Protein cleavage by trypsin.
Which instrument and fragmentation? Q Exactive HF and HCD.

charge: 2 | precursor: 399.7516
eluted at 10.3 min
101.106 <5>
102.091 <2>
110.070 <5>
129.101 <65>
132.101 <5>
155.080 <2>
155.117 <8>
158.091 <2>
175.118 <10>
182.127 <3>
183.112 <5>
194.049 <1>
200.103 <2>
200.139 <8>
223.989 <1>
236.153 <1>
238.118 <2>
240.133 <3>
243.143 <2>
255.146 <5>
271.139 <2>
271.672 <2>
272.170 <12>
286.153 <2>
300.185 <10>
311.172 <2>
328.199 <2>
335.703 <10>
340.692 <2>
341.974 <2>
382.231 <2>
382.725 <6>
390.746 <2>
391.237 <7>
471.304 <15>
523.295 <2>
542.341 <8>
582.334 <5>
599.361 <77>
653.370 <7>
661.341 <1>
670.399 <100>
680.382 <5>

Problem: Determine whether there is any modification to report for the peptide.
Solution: No, none to report.

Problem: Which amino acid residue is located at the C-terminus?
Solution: Arginine, symbol R.

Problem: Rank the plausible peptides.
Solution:
1. KAGAAKPR, near certain

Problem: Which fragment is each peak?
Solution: 101.106 a1 | 158.091 y1-NH3 | 175.118 y1 | 182.127 b2-H2O | 183.112 b2-NH3 | 200.103 AGA internal | 200.139 b2 | 236.153 y4^2 | 240.133 b3-NH3 | 255.146 y2-NH3 | 271.139 AGAA internal | 271.672 y5^2 | 272.170 y2 | 300.185 y6^2 | 311.172 b4-NH3 | 328.199 b4 | 335.703 y7^2 | 390.746 p-H2O^2 | 391.237 p-NH3^2 | 471.304 y4 | 542.341 y5 | 582.334 y6-NH3 | 599.361 y6 | 653.370 y7-NH3 | 670.399 y7

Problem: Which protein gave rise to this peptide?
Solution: Histone H1.3 (H1-3, P16402), residues 123 to 130.

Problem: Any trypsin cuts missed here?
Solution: 1 (after K1).

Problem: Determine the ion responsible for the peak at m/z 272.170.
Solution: Peak at m/z 272.170, assigned y2: the last 2 residues (PR), charge 1+.